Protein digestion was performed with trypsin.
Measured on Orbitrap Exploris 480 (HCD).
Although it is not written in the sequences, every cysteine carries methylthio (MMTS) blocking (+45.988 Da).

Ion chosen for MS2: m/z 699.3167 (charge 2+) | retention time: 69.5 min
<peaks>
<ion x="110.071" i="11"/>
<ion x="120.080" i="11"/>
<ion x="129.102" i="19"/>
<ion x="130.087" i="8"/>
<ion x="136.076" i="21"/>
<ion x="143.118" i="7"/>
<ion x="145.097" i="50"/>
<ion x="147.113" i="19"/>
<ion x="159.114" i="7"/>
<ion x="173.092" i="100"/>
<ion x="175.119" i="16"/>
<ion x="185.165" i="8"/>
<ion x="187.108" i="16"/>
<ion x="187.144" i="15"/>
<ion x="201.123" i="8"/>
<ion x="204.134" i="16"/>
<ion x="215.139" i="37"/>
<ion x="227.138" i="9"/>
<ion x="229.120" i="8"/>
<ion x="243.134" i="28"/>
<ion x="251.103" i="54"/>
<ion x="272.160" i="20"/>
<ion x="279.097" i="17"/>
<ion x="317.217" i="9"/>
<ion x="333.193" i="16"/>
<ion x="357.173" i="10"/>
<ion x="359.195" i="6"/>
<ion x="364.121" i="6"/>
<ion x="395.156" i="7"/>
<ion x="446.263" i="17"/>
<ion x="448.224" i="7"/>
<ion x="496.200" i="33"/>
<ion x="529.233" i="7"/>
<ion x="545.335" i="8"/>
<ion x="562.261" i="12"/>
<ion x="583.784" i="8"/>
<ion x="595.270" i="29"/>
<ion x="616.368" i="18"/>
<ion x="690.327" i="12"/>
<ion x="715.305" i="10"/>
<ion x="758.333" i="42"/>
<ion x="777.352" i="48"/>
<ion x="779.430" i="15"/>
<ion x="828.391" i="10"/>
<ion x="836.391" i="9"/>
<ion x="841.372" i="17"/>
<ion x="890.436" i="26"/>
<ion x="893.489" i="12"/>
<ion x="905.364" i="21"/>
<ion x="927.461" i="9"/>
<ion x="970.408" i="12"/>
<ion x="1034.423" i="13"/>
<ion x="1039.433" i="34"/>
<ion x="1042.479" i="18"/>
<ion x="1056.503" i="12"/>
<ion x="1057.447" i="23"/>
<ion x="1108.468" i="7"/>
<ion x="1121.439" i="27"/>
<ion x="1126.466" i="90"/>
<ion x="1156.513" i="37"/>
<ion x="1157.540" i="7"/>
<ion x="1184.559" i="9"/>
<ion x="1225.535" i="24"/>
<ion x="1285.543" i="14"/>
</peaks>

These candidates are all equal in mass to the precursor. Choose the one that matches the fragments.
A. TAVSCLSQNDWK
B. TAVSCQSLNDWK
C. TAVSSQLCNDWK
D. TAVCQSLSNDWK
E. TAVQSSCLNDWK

A, namely TAVSCLSQNDWK.

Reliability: 99%
What each peak is: 129.102 -> y1-H2O | 130.087 -> y1-NH3 | 145.097 -> a2 | 147.113 -> y1 | 173.092 -> b2 | 272.160 -> b3 | 333.193 -> y2 | 359.195 -> b4 | 448.224 -> y3 | 562.261 -> y4 | 690.327 -> y5 | 777.352 -> y6 | 890.436 -> y7 | 1039.433 -> y8 | 1126.466 -> y9 | 1225.535 -> y10
Apparently also in the isolation window: DYSEM[Oxidation]YVTCAR [z=2] - 175.119 -> y1 | 279.097 -> b2 | 395.156 -> y3 | 496.200 -> y4 | 595.270 -> y5 | 758.333 -> y6 | 905.364 -> y7 | 1121.439 -> y9